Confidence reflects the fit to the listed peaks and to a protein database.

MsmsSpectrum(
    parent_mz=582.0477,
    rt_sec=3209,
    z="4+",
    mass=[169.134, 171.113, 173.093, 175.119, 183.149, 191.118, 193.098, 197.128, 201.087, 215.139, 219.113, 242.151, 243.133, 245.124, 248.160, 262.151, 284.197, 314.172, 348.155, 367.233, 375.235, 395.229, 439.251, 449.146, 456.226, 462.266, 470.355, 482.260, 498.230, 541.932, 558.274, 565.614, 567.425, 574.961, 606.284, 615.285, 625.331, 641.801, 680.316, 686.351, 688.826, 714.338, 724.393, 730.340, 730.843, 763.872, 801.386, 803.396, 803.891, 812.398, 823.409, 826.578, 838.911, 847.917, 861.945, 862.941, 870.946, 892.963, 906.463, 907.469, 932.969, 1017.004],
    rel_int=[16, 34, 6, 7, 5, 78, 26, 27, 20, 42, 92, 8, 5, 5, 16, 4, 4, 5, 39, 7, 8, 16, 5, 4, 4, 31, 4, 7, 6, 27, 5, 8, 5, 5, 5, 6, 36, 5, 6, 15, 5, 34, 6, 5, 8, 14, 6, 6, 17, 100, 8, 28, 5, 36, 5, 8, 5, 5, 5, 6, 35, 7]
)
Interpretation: FAEIGLAPVGDRFEHGFSFTK
How sure: confident
PTMs: none; Molecular formula: C109H157N27O30; Monoisotopic mass: 2324.1590 Da; Matched intensity: 71%; Bond coverage: 12 of 20; Taxon: Caulobacter vibrioides; Neutral mass: 2324.162 Da; Order not shown by the fragments: F1-A2, G5-L6, G10-E14, G16-F17, T20-K21
What each peak is: 812.40 y14 2+, 219.11 b2, 191.12 a2, 215.14 int. EI-CO, 348.16 b3, 847.92 y15 2+, 932.97 y17 2+, 171.11 int. IG, 714.34 y12 2+, 197.13 int. PV, 541.93 y14 3+, 201.09 int. AE, 803.89 y14-NH3 2+, 169.13 int. PV-CO, 248.16 y2, 395.23 y3, 686.35 y6, 763.87 y13 2+, 242.15 int. GLA, 565.61 y15 3+, 823.41 y7, 482.26 y4, 173.09 int. AE-CO, 803.40 y14-H2O 2+, 838.91 y15-H2O 2+, 314.17 int. AEI, 243.13 int. EI, 284.20 int. IGL
Probable co-eluting peptide: GYPLLDHHFTPRPGAAETAFVYSISR (5+), giving 175.12 y1, 262.15 y2, 375.24 y3, 462.27 y4, 625.33 y5, 724.39 y6

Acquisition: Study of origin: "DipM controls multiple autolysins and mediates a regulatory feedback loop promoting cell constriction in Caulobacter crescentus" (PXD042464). The sample originates from Caulobacter vibrioides. Conditions of this sample: strain: NA1000 derivative; material: cells; extract: anti-FLAG co-immunoprecipitation after formaldehyde crosslinking. For digestion, trypsin was used. Acquisition: HCD on Q Exactive Plus.